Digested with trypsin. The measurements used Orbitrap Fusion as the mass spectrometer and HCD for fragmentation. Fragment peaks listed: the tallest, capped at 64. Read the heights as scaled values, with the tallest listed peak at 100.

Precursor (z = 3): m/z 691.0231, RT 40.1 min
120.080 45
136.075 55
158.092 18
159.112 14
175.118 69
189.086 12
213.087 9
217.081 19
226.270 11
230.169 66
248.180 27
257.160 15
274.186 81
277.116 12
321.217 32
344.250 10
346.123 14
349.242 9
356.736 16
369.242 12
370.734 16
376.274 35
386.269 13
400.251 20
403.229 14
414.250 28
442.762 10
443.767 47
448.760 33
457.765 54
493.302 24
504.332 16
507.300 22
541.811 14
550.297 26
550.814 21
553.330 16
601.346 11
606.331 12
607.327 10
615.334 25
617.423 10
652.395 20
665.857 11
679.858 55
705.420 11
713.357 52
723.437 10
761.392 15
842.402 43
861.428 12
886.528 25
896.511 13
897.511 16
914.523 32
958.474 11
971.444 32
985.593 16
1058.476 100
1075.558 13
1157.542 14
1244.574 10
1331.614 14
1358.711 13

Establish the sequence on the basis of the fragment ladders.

The neutral mass is 2070.047 Da for the 3+ precursor at m/z 691.0231.

y ladder (C-terminus first), start = water + proton (19.018):
y1 175.118: +156.100 = R
y2 274.186: +99.068 = V
y3 403.229: +129.043 = E
y4 550.297: +147.068 = F
y5 713.357: +163.060 = Y
y6 842.402: +129.045 = E
y7 971.444: +129.042 = E
y8 1058.476: +87.032 = S
y9 1157.542: +99.066 = V
y10 1244.574: +87.032 = S
y11 1331.614: +87.040 = S
MH+ exceeds the last y ion by 739.44, corresponding to an unread stretch

For the b series, read from the N-terminus and start from a proton (1.007):
b1 386.269: +385.262 = R with the terminal +229.16
b ion 914.523: +528.254 = an unread stretch
b ion 1358.711: +444.188 = an unread stretch

Across the two ladders, b 386.269 to the complement of y 1331.614: 354.18 = an unread stretch

From these steps alone: (tmt)-R<gap 354.18>SSVSEEYFEVR.

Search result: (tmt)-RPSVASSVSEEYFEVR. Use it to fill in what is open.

354.18: PSVA, 354.190 by calculation
Peptide mass: 2070.058 Da (calculated).

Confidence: 99%
Fragment annotation:
immonium F 120.080
immonium Y 136.075
y1-NH3 158.092
y1 175.118
int(SE-CO) 189.086
int(SE) 217.081
intact tag 230.169
y2-NH3 257.160
y2 274.186
int(FE) 277.116
int(SEE) 346.123
b5 2+ 370.734
b1 386.269
y3 403.229
b6 2+ 414.250
b7-H2O 2+ 448.760
b7 2+ 457.765
b8 2+ 507.300
b9-H2O 2+ 541.811
y4 550.297
b9 2+ 550.814
b3-NH3 553.330
b10-H2O 2+ 606.331
b10 2+ 615.334
b4-NH3 652.395
b11 2+ 679.858
y5 713.357
b5-NH3 723.437
b12 2+ 761.392
y6 842.402
a7 886.528
b7-H2O 896.511
b7 914.523
y7 971.444
y8 1058.476
y9 1157.542
y10 1244.574
y11 1331.614
b11 1358.711